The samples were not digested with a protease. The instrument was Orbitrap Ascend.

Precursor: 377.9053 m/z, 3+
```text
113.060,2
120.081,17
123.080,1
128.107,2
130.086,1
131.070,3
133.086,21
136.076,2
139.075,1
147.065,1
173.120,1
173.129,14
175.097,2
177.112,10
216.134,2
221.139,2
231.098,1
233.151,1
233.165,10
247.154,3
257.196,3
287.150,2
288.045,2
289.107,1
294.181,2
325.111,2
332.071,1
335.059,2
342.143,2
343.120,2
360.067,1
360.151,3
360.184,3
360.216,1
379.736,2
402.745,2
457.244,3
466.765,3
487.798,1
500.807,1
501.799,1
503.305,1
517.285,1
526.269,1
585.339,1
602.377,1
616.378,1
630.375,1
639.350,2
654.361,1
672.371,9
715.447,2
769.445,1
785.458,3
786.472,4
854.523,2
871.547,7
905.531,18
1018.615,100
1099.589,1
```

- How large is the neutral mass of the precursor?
  From (m/z − 1.00728) × 3 we get 1130.694 Da.

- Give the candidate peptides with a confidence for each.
  IFRVNLRTL
Probability: 0.95
Runners-up: none

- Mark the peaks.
  m/z 233.151: y2
m/z 616.378: y5
m/z 715.447: y6
m/z 871.547: y7
m/z 1018.615: y8
m/z 630.375: b5
m/z 500.807: b8^2
m/z 854.523: y7-NH3
m/z 233.165: a2
m/z 602.377: a5
m/z 120.081: imm(F)